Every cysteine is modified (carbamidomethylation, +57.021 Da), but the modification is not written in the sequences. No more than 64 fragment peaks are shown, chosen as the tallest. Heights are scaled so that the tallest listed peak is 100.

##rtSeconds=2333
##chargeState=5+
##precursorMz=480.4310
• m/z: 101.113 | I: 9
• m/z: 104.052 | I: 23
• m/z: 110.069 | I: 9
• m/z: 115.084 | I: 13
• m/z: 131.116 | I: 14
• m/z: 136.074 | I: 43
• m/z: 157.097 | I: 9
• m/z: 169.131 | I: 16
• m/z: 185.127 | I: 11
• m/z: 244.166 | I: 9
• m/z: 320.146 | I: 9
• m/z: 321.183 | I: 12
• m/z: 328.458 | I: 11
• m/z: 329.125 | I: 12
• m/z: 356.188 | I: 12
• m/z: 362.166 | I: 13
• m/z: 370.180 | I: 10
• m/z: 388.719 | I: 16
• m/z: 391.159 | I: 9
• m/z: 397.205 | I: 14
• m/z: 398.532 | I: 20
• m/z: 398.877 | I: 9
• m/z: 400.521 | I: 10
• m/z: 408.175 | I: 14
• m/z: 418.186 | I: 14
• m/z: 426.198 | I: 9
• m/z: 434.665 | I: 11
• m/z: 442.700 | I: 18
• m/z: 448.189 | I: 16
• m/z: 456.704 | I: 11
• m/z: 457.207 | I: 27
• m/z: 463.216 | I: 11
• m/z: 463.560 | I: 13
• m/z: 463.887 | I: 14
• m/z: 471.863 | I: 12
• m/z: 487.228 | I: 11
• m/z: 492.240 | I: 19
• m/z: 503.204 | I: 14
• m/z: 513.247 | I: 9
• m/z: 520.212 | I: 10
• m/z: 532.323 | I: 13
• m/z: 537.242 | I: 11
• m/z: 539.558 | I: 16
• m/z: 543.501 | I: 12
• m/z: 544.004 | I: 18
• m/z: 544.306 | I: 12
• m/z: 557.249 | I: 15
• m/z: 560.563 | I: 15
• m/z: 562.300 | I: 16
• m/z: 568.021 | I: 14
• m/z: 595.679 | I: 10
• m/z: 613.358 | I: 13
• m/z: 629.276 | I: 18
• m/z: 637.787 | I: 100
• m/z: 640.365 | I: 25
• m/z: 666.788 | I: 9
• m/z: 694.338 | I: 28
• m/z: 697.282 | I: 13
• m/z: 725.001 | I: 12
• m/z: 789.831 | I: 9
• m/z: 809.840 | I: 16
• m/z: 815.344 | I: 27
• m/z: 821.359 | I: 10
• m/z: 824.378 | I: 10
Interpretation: no reliable match
Measured neutral mass: 2397.119 Da

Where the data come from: Organism(s): Homo sapiens. Experimental condition: strain: HepaRG; material: differentiated HepaRG cells. The peptides come from proteins digested with trypsin. Instrument for these spectra: 6550 iFunnel Q-TOF LC/MS.